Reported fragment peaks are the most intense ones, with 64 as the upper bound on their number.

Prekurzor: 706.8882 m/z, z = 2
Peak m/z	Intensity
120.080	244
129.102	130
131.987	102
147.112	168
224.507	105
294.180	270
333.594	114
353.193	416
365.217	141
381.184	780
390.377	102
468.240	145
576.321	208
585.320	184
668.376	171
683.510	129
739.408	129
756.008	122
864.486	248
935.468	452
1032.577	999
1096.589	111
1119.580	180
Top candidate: SGVHPAPAFAIAFK [99%]
Mods: none
Calculated mass: 1411.7612 Da
Share of listed intensity explained: 77%
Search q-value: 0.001
Measured neutral mass: 1411.762 Da
Residues whose order the peaks leave open: S1-V3, P5-A6, P7-A10
Assigned peaks: 120.080 -> imm. F, 129.102 -> y1-H2O, 147.112 -> y1, 294.180 -> y2, 353.193 -> a4, 365.217 -> y3, 381.184 -> b4, 468.240 -> b10++, 585.320 -> y11++, 864.486 -> y8, 935.468 -> b10, 1032.577 -> y10, 1119.580 -> b12

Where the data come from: The proteins had been digested by trypsin. Instrument: Orbitrap Exploris 480; fragmentation: HCD.